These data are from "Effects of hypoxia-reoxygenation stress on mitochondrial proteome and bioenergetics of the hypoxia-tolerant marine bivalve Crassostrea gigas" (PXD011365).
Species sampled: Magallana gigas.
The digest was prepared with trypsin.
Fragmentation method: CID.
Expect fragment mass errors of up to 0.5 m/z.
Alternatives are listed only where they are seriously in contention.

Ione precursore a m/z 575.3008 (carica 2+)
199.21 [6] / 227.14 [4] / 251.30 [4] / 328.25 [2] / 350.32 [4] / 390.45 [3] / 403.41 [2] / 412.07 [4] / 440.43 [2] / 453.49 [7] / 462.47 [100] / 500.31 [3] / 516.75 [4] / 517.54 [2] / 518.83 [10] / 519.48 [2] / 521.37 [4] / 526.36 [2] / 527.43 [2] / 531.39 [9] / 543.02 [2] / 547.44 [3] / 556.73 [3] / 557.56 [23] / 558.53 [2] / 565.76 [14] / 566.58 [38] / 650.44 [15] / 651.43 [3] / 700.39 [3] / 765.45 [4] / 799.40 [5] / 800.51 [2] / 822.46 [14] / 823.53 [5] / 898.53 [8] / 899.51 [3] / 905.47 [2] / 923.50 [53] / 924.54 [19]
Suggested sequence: LITGDEMSKR
P(correct): 0.99
Mods: none | Monoisotopic mass: 1148.5860 Da | Matched intensity: 72% | Bond coverage: 7 of 9 | Precursor neutral mass: 1148.587 Da
Assigned peaks:
- 199.21: a2
- 227.14: b2
- 328.25: b3
- 390.45: y3
- 462.47: y8 2+
- 500.31: b5
- 518.83: y9 2+
- 521.37: y4
- 566.58: precursor-H2O 2+
- 650.44: y5
- 651.43: y5 13C
- 765.45: y6
- 822.46: y7
- 823.53: y7 13C
- 905.47: y8-H2O
- 923.50: y8
- 924.54: y8 13C